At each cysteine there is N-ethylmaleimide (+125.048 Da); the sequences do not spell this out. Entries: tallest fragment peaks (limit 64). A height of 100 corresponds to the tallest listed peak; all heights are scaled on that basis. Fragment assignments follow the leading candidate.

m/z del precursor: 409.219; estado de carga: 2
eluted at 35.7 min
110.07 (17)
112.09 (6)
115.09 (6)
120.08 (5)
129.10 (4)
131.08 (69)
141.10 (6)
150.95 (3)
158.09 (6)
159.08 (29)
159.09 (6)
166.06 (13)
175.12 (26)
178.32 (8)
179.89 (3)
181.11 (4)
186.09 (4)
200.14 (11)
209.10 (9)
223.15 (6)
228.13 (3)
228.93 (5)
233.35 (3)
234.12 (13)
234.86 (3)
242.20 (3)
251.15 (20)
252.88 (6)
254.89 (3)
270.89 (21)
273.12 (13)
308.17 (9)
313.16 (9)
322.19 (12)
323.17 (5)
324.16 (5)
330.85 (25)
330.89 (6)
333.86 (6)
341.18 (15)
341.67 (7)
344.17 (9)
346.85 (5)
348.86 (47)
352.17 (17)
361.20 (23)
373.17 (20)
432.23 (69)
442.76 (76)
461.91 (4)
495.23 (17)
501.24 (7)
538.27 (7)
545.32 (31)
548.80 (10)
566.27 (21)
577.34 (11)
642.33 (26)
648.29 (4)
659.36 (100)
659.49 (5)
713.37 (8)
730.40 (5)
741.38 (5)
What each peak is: 175.12 -> y(1), 361.20 -> y(2), 432.23 -> y(3), 545.32 -> y(4), 659.36 -> y(5), 730.40 -> y(6), 159.08 -> b(2), 273.12 -> b(3), 158.09 -> y(1)-NH3, 344.17 -> y(2)-NH3, 642.33 -> y(5)-NH3, 713.37 -> y(6)-NH3, 131.08 -> a(2), 186.09 -> int(AN), 200.14 -> int(NL-CO), 228.13 -> int(NL), 112.09 -> Imm-R-NH3, 159.09 -> Imm-W
Peptide matches:
1. SANLAWR 0.99
Modifications: none
Molecular formula: C36H56N12O10
Calculated monoisotopic mass: 816.4242 Da
Share of listed intensity explained: 46%
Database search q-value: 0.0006
Neutral mass: 816.423 Da
Order taken from the database: none

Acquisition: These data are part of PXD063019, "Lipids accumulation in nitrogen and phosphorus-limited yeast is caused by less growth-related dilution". Species listed for the study: Yarrowia lipolytica and Rhodotorula toruloides. Digestion protease: trypsin. Fragmentation | HCD.